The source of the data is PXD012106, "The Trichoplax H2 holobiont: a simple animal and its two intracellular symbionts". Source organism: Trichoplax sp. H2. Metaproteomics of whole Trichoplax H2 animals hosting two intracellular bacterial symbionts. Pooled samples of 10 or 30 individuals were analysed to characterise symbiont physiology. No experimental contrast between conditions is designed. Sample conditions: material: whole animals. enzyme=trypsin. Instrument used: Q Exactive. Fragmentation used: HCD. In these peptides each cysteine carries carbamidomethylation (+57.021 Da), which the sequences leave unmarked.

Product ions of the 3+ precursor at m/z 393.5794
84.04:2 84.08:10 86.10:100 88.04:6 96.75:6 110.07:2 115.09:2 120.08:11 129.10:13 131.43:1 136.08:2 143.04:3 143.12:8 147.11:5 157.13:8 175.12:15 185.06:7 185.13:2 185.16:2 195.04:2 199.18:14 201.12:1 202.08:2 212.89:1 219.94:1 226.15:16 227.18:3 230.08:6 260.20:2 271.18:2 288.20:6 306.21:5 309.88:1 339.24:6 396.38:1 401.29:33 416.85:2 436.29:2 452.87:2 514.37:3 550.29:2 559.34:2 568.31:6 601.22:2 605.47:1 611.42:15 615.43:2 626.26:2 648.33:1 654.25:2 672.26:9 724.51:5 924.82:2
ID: DNPKLPILIR
Posterior probability: 0.99
Elemental formula: C54H95N15O14
Calculated mass: 1177.7183 Da
Precursor mass error: -1.6 ppm
Backbone bonds with an ion: 7 of 9
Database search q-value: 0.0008
Order taken from the database: D1-N2, P3-K4
Assignments: 84.08 [imm K-NH3], 86.10 [imm L/I], 88.04 [a1], 175.12 [y1], 199.18 [internal IL-CO], 202.08 [a2], 226.15 [internal PK], 227.18 [internal IL], 230.08 [b2], 271.18 [y2-NH3], 288.20 [y2], 306.21 [y5++], 339.24 [internal PKL], 401.29 [y3], 436.29 [internal PKLP], 514.37 [y4], 550.29 [b5-H2O], 568.31 [b5], 611.42 [y5], 648.33 [b6-NH3], 724.51 [y6]